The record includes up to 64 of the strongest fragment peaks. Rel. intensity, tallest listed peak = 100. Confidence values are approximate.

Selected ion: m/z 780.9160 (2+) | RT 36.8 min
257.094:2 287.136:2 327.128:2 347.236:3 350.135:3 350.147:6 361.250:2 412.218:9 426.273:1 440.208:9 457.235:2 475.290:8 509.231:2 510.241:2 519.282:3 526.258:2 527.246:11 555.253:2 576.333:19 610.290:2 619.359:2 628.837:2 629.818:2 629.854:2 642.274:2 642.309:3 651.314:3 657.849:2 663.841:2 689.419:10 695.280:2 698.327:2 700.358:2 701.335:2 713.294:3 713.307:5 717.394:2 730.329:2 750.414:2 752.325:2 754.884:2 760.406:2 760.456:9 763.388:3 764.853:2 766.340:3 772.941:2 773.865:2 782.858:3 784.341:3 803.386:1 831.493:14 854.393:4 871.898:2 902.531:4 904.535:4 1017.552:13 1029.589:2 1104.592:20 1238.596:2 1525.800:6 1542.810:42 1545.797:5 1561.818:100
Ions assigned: 361.250 y3, 475.290 y4, 576.333 y5, 689.419 y6, 760.456 y7, 831.493 y8, 902.531 y9, 1017.552 y10, 1104.592 y11, 287.136 b3, 457.235 b5, 730.329 b8, 628.837 y13-18^2, 657.849 y14-17^2, 327.128 b4-17, 440.208 b5-17, 526.258 b6-18, 527.246 b6-17, 642.274 b7-17, 713.307 b8-17, 784.341 b9-17, 854.393 b10-18
Candidate: QTGGLSDAAALTNTLK
Match confidence: 0.99
Alternative assignments: -
Cleavages seen: 10 of 15
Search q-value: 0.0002
Measured neutral mass: 1559.817 Da
Order taken from the database: Q1-G3, G4-L5, T14-K16

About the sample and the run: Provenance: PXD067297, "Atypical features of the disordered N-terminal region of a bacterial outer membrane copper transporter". Source organism: Caulobacter vibrioides NA1000. Cleavage enzyme: trypsin. Instrument | timsTOF Pro.